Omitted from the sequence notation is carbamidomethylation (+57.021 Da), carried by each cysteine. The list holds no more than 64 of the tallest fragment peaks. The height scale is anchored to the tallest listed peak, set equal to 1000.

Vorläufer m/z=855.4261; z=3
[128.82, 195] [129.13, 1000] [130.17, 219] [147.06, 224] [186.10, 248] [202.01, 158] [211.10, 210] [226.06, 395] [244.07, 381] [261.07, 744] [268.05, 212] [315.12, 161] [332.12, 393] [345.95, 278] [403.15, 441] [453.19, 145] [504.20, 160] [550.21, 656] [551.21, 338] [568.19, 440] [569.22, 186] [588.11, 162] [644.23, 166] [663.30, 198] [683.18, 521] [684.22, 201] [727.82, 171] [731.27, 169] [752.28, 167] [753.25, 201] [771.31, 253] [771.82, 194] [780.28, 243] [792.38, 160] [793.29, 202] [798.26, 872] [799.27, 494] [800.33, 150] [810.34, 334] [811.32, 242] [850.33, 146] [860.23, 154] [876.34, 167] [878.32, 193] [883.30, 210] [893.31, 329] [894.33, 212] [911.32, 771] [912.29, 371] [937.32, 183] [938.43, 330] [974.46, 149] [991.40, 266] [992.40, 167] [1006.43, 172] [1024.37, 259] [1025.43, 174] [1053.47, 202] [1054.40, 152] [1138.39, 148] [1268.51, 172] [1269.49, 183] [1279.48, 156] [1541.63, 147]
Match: LN[Ammonia-loss]GGKDDDLLSGGASQDKFIFAANK
Conf.: likely
Lower-ranked matches: none in contention
Neutral mass: 2563.256 Da
Peaks accounted for: 147.06 y1 | 202.01 y4(2+) | 211.10 b2 | 244.07 y2-NH3 | 261.07 y2 | 268.05 b3 | 315.12 y3-NH3 | 332.12 y3 | 403.15 y4 | 453.19 b5 | 550.21 y5 | 568.19 b6 | 569.22 b6 M+1 | 663.30 y6 | 683.18 b7 | 684.22 b7 M+1 | 727.82 y14(2+) | 771.31 y15(2+) | 780.28 b8-H2O | 792.38 y7-H2O | 793.29 y7-NH3 | 798.26 b8 | 799.27 b8 M+1 | 810.34 y7 | 878.32 b18(2+) | 883.30 a9 | 893.31 b9-H2O | 911.32 b9 | 912.29 b9 M+1 | 938.43 y8 | 1006.43 b10-H2O | 1024.37 b10 | 1025.43 b10 M+1 | 1053.47 y9 | 1054.40 y9 M+1 | 1268.51 y11 | 1279.48 b14-NH3

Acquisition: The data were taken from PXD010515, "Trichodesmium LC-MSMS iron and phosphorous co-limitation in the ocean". Sample species: Trichodesmium erythraeum IMS101. The protease used was trypsin. MS/MS acquired on Orbitrap Fusion. Low-resolution MS/MS; allow 0.5 m/z on fragment masses.